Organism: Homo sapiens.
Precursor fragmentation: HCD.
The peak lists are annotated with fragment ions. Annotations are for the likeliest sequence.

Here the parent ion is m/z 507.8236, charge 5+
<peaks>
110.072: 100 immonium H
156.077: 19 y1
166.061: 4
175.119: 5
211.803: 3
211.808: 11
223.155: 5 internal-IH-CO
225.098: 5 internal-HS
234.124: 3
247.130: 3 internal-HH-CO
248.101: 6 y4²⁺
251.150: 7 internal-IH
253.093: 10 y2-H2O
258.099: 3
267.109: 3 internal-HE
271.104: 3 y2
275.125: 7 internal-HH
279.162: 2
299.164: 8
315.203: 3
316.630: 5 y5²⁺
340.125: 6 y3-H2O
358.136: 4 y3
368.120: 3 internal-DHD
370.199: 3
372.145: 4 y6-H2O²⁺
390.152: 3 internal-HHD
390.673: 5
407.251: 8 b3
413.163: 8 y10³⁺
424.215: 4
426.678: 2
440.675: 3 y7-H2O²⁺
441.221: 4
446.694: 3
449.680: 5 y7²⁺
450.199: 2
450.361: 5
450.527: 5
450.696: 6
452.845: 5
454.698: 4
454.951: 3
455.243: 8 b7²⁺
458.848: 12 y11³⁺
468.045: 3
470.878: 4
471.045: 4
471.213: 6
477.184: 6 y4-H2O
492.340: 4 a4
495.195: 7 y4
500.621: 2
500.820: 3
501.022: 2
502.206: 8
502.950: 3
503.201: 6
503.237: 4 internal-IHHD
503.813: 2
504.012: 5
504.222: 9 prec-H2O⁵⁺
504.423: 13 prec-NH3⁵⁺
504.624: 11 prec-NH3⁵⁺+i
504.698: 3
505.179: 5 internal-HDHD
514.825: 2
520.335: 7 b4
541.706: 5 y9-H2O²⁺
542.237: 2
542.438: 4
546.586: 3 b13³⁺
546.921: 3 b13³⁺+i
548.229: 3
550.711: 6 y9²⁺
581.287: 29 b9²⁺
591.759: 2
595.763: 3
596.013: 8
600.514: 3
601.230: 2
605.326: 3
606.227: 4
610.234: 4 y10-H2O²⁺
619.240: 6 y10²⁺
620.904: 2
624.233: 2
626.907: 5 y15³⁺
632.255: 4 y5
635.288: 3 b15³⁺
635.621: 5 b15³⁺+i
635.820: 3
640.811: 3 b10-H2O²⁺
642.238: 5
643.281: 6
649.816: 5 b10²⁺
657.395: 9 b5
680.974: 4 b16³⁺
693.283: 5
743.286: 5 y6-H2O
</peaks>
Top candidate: RIHIHHDHDHHSDHEHHSDH
Confidence: 99%
PTMs: none | Calculated mass: 2534.0833 Da | Precursor error: -0.7 ppm | Bonds covered: 13 of 19 | Taxon: Homo sapiens | Neutral mass: 2534.082 Da